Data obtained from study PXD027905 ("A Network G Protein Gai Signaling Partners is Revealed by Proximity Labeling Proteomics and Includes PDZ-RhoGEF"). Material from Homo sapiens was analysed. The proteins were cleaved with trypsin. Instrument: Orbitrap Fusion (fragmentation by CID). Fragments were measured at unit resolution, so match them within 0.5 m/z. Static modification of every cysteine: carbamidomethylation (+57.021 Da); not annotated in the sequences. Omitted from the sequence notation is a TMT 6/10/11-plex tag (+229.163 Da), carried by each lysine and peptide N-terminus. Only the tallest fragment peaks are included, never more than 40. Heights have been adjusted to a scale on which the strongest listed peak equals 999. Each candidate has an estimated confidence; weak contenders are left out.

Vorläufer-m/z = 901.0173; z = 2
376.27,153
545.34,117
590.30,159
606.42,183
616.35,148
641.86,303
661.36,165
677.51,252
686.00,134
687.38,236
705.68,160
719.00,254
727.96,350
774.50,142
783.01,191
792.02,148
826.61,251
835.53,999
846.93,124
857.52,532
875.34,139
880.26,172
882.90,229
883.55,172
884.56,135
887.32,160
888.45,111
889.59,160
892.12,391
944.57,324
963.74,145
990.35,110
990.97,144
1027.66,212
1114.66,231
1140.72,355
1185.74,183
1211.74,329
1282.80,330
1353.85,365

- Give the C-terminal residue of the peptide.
  Leucine or isoleucine [L/I].

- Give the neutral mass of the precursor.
  Using (m/z − 1.00728) × 2, the mass is 1800.020 Da.

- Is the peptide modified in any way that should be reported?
  No, none.

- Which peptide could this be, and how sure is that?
  DLSAAGIGLLAAATQSL
Conf.: confident
Also possible: -

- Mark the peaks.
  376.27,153 [unknown]
545.34,117 [b3]
590.30,159 [y6]
606.42,183 [unknown]
616.35,148 [b4]
641.86,303 [unknown]
661.36,165 [y7]
677.51,252 [unknown]
686.00,134 [unknown]
687.38,236 [b5]
705.68,160 [unknown]
719.00,254 [unknown]
727.96,350 [unknown]
774.50,142 [y8]
783.01,191 [unknown]
792.02,148 [unknown]
826.61,251 [unknown]
835.53,999 [unknown]
846.93,124 [unknown]
857.52,532 [b7]
875.34,139 [unknown]
880.26,172 [unknown]
882.90,229 [unknown]
883.55,172 [unknown]
884.56,135 [unknown]
887.32,160 [unknown]
888.45,111 [unknown]
889.59,160 [unknown]
892.12,391 [prec-H2O++]
944.57,324 [y10]
963.74,145 [unknown]
990.35,110 [unknown]
990.97,144 [unknown]
1027.66,212 [b9]
1114.66,231 [y12]
1140.72,355 [b10]
1185.74,183 [y13]
1211.74,329 [b11]
1282.80,330 [b12]
1353.85,365 [b13]

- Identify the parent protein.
  Matrin-3 (MATR3, P43243), residues 20 to 36.

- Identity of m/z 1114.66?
  The ion y12 accounts for m/z 1114.66: the last 12 residues (GIGLLAAATQSL), charge 1+.

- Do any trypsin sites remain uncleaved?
  No missed sites.

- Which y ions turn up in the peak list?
  y6, y7, y8, y10, y12 and y13.